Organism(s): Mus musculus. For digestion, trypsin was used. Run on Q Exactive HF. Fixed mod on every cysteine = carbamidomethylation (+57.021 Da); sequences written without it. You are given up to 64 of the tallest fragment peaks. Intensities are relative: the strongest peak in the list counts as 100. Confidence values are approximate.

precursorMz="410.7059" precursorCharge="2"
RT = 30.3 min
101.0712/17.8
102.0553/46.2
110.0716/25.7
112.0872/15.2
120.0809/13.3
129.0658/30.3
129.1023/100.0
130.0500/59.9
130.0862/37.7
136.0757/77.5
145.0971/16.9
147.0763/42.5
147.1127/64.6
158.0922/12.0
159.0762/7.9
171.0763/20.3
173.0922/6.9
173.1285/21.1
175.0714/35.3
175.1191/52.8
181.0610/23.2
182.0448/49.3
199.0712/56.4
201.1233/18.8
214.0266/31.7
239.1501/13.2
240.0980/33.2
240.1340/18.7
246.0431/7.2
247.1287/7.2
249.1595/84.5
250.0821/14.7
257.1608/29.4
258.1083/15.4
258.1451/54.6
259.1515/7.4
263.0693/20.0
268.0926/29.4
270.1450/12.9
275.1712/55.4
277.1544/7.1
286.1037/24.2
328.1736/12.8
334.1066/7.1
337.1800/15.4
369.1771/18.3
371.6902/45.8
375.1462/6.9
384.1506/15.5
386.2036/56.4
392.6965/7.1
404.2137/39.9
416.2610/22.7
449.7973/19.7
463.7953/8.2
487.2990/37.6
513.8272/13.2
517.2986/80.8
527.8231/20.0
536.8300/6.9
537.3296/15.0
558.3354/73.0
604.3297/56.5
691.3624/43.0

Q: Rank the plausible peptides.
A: (+42.01)-SSSIEQK
Certainty: very strong, 99%

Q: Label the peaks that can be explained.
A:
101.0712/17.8 [immonium Q]
102.0553/46.2 [a_1]
110.0716/25.7 [unknown]
112.0872/15.2 [unknown]
120.0809/13.3 [unknown]
129.0658/30.3 [unknown]
129.1023/100.0 [y_1-H2O]
130.0500/59.9 [b_1]
130.0862/37.7 [y_1-NH3]
136.0757/77.5 [unknown]
145.0971/16.9 [unknown]
147.0763/42.5 [unknown]
147.1127/64.6 [y_1]
158.0922/12.0 [unknown]
159.0762/7.9 [unknown]
171.0763/20.3 [unknown]
173.0922/6.9 [unknown]
173.1285/21.1 [unknown]
175.0714/35.3 [unknown]
175.1191/52.8 [unknown]
181.0610/23.2 [unknown]
182.0448/49.3 [unknown]
199.0712/56.4 [b_2-H2O]
201.1233/18.8 [unknown]
214.0266/31.7 [unknown]
239.1501/13.2 [unknown]
240.0980/33.2 [unknown]
240.1340/18.7 [unknown]
246.0431/7.2 [unknown]
247.1287/7.2 [unknown]
249.1595/84.5 [unknown]
250.0821/14.7 [unknown]
257.1608/29.4 [y_2-H2O]
258.1083/15.4 [unknown]
258.1451/54.6 [y_2-NH3]
259.1515/7.4 [y_4++]
263.0693/20.0 [unknown]
268.0926/29.4 [unknown]
270.1450/12.9 [unknown]
275.1712/55.4 [y_2]
277.1544/7.1 [unknown]
286.1037/24.2 [b_3-H2O]
328.1736/12.8 [unknown]
334.1066/7.1 [unknown]
337.1800/15.4 [y_6-H2O++]
369.1771/18.3 [unknown]
371.6902/45.8 [unknown]
375.1462/6.9 [unknown]
384.1506/15.5 [unknown]
386.2036/56.4 [y_3-H2O]
392.6965/7.1 [unknown]
404.2137/39.9 [y_3]
416.2610/22.7 [unknown]
449.7973/19.7 [unknown]
463.7953/8.2 [unknown]
487.2990/37.6 [unknown]
513.8272/13.2 [unknown]
517.2986/80.8 [y_4]
527.8231/20.0 [unknown]
536.8300/6.9 [unknown]
537.3296/15.0 [unknown]
558.3354/73.0 [unknown]
604.3297/56.5 [y_5]
691.3624/43.0 [y_6]
Probable second peptide in the scan: DM(+15.99)AAAAVR, charge 2, m/z 410.70; its peaks: 175.12 -> y_1, 263.07 -> b_2, 334.11 -> b_3, 416.26 -> y_4, 487.30 -> y_5, 558.34 -> y_6